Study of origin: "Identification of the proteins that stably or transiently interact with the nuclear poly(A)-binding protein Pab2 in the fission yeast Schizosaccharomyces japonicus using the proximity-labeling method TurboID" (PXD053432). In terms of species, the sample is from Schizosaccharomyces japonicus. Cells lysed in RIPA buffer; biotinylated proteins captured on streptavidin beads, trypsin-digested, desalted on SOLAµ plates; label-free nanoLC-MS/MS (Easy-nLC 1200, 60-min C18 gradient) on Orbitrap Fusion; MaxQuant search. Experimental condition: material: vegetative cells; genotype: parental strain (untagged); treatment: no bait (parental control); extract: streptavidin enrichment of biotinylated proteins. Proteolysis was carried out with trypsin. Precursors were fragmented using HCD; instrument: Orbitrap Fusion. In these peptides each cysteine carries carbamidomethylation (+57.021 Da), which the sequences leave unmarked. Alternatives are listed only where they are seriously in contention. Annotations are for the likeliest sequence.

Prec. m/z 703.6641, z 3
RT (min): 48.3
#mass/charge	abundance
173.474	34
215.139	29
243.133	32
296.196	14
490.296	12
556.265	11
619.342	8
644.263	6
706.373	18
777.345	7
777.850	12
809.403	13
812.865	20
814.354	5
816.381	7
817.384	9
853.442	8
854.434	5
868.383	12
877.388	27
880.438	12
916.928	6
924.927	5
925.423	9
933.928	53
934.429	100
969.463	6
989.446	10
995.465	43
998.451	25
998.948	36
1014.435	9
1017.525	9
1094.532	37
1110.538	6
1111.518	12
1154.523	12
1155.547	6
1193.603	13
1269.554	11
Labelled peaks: 490.296 y4 | 619.342 y5 | 706.373 y6 | 853.442 y7 | 1154.523 y10 | 1269.554 y11 | 777.345 y13^2 | 812.865 y14^2 | 877.388 y15^2 | 933.928 y16^2 | 998.451 y17^2 | 243.133 b2 | 868.383 y15-H2O^2 | 924.927 y16-H2O^2 | 925.423 y16-NH3^2 | 989.446 y17-H2O^2 | 215.139 a2 | 777.850 y13^2+i | 934.429 y16^2+i | 998.948 y17^2+i
Sequences that fit:
* IEIEAFHDGEDFSETLTR (prob. 99%)
Modifications: none; Calculated monoisotopic mass: 2107.9698 Da; Intensity explained: 63%; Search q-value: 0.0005; Species: Schizosaccharomyces japonicus
Likely interfering peptide: LTVVDASEEFIGK (2+, m/z 704.37): 809.403 y7 | 880.438 y8 | 995.465 y9 | 1094.532 y10 | 1193.603 y11